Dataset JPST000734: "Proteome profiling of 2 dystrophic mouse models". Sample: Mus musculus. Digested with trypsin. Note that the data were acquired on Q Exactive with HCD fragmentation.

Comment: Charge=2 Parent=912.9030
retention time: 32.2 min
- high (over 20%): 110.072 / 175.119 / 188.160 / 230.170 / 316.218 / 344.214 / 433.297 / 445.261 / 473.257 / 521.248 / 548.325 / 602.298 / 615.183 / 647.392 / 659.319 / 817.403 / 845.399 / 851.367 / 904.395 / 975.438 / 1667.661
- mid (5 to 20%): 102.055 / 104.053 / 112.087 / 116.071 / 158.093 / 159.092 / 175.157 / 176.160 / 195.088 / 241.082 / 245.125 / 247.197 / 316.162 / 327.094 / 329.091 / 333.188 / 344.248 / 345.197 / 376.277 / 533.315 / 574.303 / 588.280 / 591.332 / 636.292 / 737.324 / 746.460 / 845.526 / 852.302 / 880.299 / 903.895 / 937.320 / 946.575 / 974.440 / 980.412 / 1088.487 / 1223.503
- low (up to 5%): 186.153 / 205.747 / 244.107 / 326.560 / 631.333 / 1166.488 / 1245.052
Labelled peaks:
175.119,y1 +R
333.188,y3 +AS
521.248,y5 +GM
737.324,y7 +SE
851.367,y8 +N
980.412,y9 +E
1166.488,y10 +W
1223.503,y11 +G
344.214,b1 +[+229.1629]-N
473.257,b2 +E
602.298,b3 +E
659.319,b4 +G
845.399,b5 +W
974.440,b6 +E
1088.487,b7 +N
158.093,y1-NH3
245.125,y2-NH3
316.162,y3-NH3
316.218,a1
445.261,a2
574.303,a3
817.403,a5
903.895,parent-H2O++
904.395,parent-NH3++
244.107,internal-GW
102.055,immonium E
104.053,immonium M
112.087,immonium R-NH3
159.092,immonium W
230.170,intact tag
975.438,b6 13C
Suggested sequence: [+229.1629]-NEEGWENSEGMASR, confident, 99%
Elemental formula: C71[13C]4H114N21[15N]O29S
Monoisotopic mass: 1823.7947 Da
Precursor error: -1.8 ppm
Explained intensity: 62%
Organism: Mus musculus
Observed mass: 1823.791 Da
Stretches of unproven order: S8-E9, G10-M11, A12-S13